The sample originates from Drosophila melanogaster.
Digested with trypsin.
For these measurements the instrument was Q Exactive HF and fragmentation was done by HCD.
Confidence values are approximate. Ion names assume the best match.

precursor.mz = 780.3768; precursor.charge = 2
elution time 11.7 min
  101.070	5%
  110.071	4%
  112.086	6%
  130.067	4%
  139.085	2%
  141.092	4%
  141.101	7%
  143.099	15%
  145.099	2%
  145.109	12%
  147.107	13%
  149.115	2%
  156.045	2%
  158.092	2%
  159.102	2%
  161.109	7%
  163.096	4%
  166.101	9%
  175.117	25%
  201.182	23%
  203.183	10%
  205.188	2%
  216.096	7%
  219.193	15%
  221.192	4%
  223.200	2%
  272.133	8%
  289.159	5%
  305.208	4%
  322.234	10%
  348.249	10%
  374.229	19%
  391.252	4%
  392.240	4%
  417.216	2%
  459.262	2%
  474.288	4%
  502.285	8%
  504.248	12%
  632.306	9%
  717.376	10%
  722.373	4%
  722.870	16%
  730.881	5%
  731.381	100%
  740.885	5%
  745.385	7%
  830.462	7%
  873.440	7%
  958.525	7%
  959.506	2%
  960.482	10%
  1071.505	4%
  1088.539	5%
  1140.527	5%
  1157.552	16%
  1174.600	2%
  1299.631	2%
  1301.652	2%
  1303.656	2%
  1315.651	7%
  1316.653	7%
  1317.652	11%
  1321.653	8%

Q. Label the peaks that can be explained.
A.
- imm(Q), 101.070
- imm(R-NH3), 112.086
- y1-NH3+, 158.092
- y1+, 175.117
- int. QS, 216.096
- y2-NH3+, 272.133
- y2+, 289.159
- whole tag, 305.208
- y3+, 417.216
- b2-H3PO4+, 502.285
- y4+, 504.248
- y5+, 632.306
- b4-H3PO4+, 717.376
- precursor-H3PO4++, 731.381
- y6+, 745.385
- b5-H3PO4+, 830.462
- y7+, 873.440
- b6-H3PO4+, 958.525
- y8+, 960.482
- y9-NH3+, 1071.505
- y9+, 1088.539

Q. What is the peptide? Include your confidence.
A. (+304.21)-S(+79.97)QSQLQSQNR
Reliability: secure, 99%

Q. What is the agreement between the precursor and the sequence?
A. The theoretical m/z is 780.3777, which gives an error of -1.1 ppm.

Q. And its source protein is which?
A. AB hydrolase-1 domain-containing protein (Dmel\CG17097, E2QCS7), residues 474 to 483.

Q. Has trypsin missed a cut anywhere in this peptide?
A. Missed sites: 0.